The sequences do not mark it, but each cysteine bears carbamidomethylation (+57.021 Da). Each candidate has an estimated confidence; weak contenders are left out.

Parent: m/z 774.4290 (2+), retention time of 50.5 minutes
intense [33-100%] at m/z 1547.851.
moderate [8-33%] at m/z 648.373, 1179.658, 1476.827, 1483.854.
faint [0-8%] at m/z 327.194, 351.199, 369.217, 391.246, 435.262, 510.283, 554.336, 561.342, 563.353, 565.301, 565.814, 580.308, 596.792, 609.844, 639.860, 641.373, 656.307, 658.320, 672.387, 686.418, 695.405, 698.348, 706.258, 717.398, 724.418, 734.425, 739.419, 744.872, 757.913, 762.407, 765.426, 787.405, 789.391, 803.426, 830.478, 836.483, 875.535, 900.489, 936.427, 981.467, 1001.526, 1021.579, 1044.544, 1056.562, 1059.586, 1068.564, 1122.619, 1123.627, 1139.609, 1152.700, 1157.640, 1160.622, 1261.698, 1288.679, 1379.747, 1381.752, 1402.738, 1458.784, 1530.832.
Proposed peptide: APTVGTM(ox)LLSGIMLK, high, 99%
Modifications: oxidation on M7 | Elemental formula: C68H122N16O20S2 | Theoretical neutral mass: 1546.8463 Da | Explained intensity: 65% | Measured neutral mass: 1546.843 Da | Order not fixed by the main ion series: M7-L8, L14-K15
Peak identities:
y(5)+ 561.34
y(6)+ 648.37
y(9)+ 1021.58
y(10)+ 1122.62
y(11)+ 1179.66
y(12)++ 639.86
y(13)+ 1379.75
y(14)+ 1476.83
b(4)+ 369.22
b(8)+ 787.41
b(9)+ 900.49
b(11)+ 1044.54
b(12)+ 1157.64
b(13)+ 1288.68
y(12)-NH3+ 1261.70
y(14)-H2O+ 1458.78
b(4)-H2O+ 351.20
b(7)-H2O+ 656.31
b(12)-H2O+ 1139.61
precursor-H2O++ 765.43
precursor+ 1547.85

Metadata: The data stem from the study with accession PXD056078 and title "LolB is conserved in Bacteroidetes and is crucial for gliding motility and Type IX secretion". Organism(s): Flavobacterium johnsoniae. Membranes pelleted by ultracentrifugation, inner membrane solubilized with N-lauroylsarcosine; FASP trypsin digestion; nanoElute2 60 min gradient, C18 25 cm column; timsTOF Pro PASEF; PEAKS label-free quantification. The peptides result from digestion with trypsin. The measurements were made on timsTOF Pro.